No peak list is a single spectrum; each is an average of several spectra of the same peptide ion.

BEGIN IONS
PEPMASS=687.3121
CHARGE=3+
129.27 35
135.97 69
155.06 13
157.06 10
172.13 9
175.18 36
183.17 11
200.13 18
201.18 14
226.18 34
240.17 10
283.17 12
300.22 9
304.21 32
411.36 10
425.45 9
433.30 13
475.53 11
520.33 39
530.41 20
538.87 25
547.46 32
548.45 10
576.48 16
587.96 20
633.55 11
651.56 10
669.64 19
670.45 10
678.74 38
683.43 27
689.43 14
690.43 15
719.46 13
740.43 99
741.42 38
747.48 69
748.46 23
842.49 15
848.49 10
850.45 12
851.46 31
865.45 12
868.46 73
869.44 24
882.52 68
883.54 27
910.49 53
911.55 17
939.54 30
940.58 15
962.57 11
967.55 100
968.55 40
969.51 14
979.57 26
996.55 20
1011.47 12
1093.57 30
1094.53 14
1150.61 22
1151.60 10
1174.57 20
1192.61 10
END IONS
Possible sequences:
  RQYGAGGGYGPQQGYSEER, probability 0.99
Mods: none
Calculated monoisotopic mass: 2058.9144 Da
Cleavages seen: 12 of 18
Residues the ladder does not order: R1-G7
Interpreted peaks: a1 = 129.27; immonium Y = 135.97; y1 = 175.18; y2 = 304.21; y3 = 433.30; b10-H2O(2+) = 475.53; y4 = 520.33; y9(2+) = 547.46; b12-H2O(2+) = 587.96; y5 = 683.43; b14(2+) = 689.43; b7 = 690.43; a8 = 719.46; y6 = 740.43; y6 isotope = 741.42; b8 = 747.48; b8 isotope = 748.46; y7-H2O = 850.45; y7-NH3 = 851.46; y7 = 868.46; y7 isotope = 869.44; b9 = 910.49; b9 isotope = 911.55; b10 = 967.55; b10 isotope = 968.55; y8 = 996.55; y9 = 1093.57; y9 isotope = 1094.53; y10 = 1150.61; y10 isotope = 1151.60; b12 = 1192.61

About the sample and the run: Sample origin: Zea mays. MS2 fragmentation method: HCD. Fragment masses are of low resolution, good to about 0.5 m/z.